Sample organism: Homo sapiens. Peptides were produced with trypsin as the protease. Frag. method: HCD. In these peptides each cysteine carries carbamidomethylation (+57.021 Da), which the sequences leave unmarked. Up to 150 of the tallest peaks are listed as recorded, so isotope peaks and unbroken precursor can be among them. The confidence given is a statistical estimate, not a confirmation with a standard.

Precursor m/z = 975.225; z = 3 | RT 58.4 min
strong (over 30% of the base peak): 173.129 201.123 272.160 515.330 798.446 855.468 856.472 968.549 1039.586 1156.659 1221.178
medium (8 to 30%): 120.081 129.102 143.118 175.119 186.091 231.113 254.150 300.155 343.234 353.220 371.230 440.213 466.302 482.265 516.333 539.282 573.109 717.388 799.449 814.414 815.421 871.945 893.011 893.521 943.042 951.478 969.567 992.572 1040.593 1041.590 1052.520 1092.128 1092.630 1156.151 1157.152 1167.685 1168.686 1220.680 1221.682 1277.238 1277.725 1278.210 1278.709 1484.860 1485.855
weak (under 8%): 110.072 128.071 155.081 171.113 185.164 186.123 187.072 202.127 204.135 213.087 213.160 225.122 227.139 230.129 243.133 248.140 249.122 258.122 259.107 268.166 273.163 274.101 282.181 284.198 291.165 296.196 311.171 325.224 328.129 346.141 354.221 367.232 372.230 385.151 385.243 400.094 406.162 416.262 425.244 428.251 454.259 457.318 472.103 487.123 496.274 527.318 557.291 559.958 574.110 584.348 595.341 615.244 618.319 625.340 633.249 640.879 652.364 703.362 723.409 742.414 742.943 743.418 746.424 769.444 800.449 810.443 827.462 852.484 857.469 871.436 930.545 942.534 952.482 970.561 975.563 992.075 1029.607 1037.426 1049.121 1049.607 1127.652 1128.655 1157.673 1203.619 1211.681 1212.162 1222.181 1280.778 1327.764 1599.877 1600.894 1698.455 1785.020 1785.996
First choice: SLAVLEGASLVVGKDGFIKAIGPADVIQR (prob. 99%)
Modified residues: none; Backbone bonds with an ion: 21 of 28; Species: Homo sapiens; Neutral mass: 2922.653 Da
Explained peaks: 120.081 imm(F), 143.118 internal AV-CO, 155.081 internal GP, 171.113 internal AV, 173.129 a2+, 175.119 y1+, 185.164 internal VL-CO, 186.123 internal GK, 187.072 internal EG, 201.123 b2+, 202.127 b2+ isotope, 213.160 internal VL, 225.122 internal LE-H2O, 243.133 internal LE, 254.150 b3-H2O+, 268.166 internal IGP, 272.160 b3+, 273.163 b3+ isotope, 284.198 internal LAV, 300.155 internal LEG, 343.234 a4+, 353.220 b4-H2O+, 354.221 b4-H2O+ isotope, 371.230 b4+, 372.230 b4+ isotope, 416.262 y3+, 466.302 b5-H2O+, 496.274 internal PADVI, 515.330 y4+, 516.333 y4+ isotope, 584.348 y11++, 595.341 b6-H2O+, 640.879 y12++, 652.364 b7-H2O+, 723.409 b8-H2O+, 742.943 y14++, 798.446 y7+, 799.449 y7+ isotope, 800.449 y7+ 2nd isotope, 810.443 b9-H2O+, 855.468 y8+, 856.472 y8+ isotope, 857.469 y8+ 2nd isotope, 893.011 y17++, 942.534 y18++, 943.042 b19++, 968.549 y9+, 992.075 y19++, 1039.586 y10+, 1040.593 y10+ isotope, 1041.590 y10+ 2nd isotope, 1092.128 y21++, 1092.630 y21++ isotope, 1127.652 y22++, 1156.151 y23++, 1156.659 y23++ isotope, 1157.152 y23++ 2nd isotope, 1167.685 y11+, 1168.686 y11+ isotope, 1211.681 y24-H2O++, 1212.162 y24-NH3++, 1220.680 y24++, 1221.178 y24++ isotope, 1221.682 y24++ 2nd isotope, 1222.181 y24++ 3rd isotope, 1277.238 y25++, 1280.778 y12+, 1484.860 y14+, 1485.855 y14+ isotope, 1599.877 y15+, 1600.894 y15+ isotope, 1785.020 y17+